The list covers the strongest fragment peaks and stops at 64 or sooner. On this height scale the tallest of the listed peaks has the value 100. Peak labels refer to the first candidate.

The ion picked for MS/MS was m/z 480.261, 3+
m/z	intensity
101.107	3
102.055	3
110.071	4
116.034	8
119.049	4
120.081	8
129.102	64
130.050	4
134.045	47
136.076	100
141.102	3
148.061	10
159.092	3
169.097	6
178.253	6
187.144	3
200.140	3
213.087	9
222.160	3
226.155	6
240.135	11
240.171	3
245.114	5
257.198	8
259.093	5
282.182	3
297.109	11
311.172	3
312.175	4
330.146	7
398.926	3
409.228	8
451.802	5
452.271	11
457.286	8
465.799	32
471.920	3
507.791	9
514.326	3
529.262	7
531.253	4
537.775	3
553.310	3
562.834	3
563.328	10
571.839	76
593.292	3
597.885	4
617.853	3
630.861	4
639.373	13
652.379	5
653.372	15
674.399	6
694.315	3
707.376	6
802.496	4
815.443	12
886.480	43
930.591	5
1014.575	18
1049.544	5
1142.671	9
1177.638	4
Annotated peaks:
134.045  y1 +D
297.109  y2 +Y
257.198  b2 +KK
129.102  b2++
930.591  b8
465.799  b8++
514.326  b9++ +P
1142.671  b10 +D
571.839  b10++
653.372  b11++ +Y
116.034  y1-H2O
240.171  b2-NH3
457.286  b8-NH3++
562.834  b10-H2O++
563.328  b10-NH3++
101.107  a1
141.102  AP-CO internal
169.097  AP internal
200.140  KA internal
213.087  PD internal
282.182  LAP internal
136.076  imm. Y
Proposed peptides:
* KKAYVRLAPDYD (confidence 0.90)
Modifications: none | Chemical formula: C66H103N17O19 | Monoisotopic mass: 1437.7616 Da | Explained intensity: 61% | Backbone bonds with an ion: 5 of 11 | Protein: Large ribosomal subunit protein uL23 (RPL23A, P62750) | Position in protein: 134-145 | Organism: Homo sapiens | Precursor neutral mass: 1437.761 Da | Termini: one end was not made by the enzyme | Residues the ladder does not order: A3-A8

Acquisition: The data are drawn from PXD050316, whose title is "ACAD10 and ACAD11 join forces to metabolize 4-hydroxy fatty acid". The sample comes from Homo sapiens. Sample conditions: material: cell lysate affinity pull-down; extract: anti-HA pull-down. The proteins had been digested by Glu-C. Instrument = Orbitrap Fusion Lumos; fragmentation = HCD.